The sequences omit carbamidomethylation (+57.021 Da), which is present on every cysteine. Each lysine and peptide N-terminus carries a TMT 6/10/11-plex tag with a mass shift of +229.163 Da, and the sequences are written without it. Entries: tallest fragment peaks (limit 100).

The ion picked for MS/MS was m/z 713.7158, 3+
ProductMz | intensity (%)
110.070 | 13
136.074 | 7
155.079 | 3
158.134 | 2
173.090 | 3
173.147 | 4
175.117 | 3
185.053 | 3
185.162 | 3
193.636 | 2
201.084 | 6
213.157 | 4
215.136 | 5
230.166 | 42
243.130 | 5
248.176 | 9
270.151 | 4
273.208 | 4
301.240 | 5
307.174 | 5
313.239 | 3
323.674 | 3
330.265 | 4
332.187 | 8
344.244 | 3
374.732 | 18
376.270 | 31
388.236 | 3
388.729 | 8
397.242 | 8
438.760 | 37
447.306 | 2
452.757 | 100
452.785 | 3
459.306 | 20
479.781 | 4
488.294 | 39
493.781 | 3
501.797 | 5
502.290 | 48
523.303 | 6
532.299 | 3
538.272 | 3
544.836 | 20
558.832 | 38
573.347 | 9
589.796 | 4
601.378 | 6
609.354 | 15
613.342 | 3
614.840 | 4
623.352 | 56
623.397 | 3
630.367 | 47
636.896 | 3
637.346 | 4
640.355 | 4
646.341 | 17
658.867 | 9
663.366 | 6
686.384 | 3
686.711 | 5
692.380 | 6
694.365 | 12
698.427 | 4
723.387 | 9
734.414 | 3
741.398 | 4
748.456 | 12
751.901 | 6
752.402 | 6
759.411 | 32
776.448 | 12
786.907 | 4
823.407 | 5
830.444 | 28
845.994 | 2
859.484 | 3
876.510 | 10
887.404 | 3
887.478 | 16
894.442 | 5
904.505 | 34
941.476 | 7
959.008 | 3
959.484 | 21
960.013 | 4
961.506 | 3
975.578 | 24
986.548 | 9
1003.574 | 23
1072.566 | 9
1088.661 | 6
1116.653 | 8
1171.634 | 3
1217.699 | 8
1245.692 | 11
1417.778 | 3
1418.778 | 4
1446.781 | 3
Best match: RYNLQVLEAEGNM[Oxidation]K (confidence 99%)
Mods: oxidation on M13
Matched intensity: 73%
Bond coverage: 12 of 13
From protein: FAD synthase (Flad1, Q8R123)
Position in protein: 360-373
Residues the ladder does not order: Y2-N3
Peak annotations: 136.074 = immonium Y, 173.090 = internal EA-CO, 185.162 = internal VL-CO, 193.636 = b1++, 201.084 = internal EA, 213.157 = internal VL, 215.136 = internal LE-CO, 230.166 = intact tag, 243.130 = internal LE, 323.674 = b3-NH3++, 332.187 = b3++, 376.270 = y1, 388.729 = b4++, 452.757 = b5++, 459.306 = y2-CH4SO, 493.781 = b6-NH3++, 502.290 = b6++, 523.303 = y2, 532.299 = b2-NH3, 558.832 = b7++, 573.347 = y3-CH4SO, 614.840 = b8-NH3++, 623.352 = b8++, 630.367 = y4-CH4SO, 637.346 = y3, 646.341 = b3-NH3, 658.867 = b9++, 663.366 = b3, 692.380 = p-CH4SO+++, 694.365 = y4, 723.387 = b10++, 748.456 = a4, 751.901 = b11++, 752.402 = b11++ isotope, 759.411 = y5-CH4SO, 776.448 = b4, 786.907 = y12-H2O++, 823.407 = y5, 830.444 = y6-CH4SO, 876.510 = a5, 887.478 = b5-NH3, 894.442 = y6, 904.505 = b5, 959.484 = y7-CH4SO, 975.578 = a6, 986.548 = b6-NH3, 1003.574 = b6, 1072.566 = y8-CH4SO, 1088.661 = a7, 1116.653 = b7, 1171.634 = y9-CH4SO, 1217.699 = a8, 1245.692 = b8

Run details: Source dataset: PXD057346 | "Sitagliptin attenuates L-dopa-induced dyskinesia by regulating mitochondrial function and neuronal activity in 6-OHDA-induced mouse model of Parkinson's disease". Sample origin: Mus musculus. Conditions of this sample: run type: fraction series; material: striatum; mixed conditions: vehicle + L-dopa and sitagliptin + L-dopa; fraction: fraction 01. Proteolysis was carried out with trypsin. Instrument: Orbitrap Exploris 240 (fragmentation by HCD).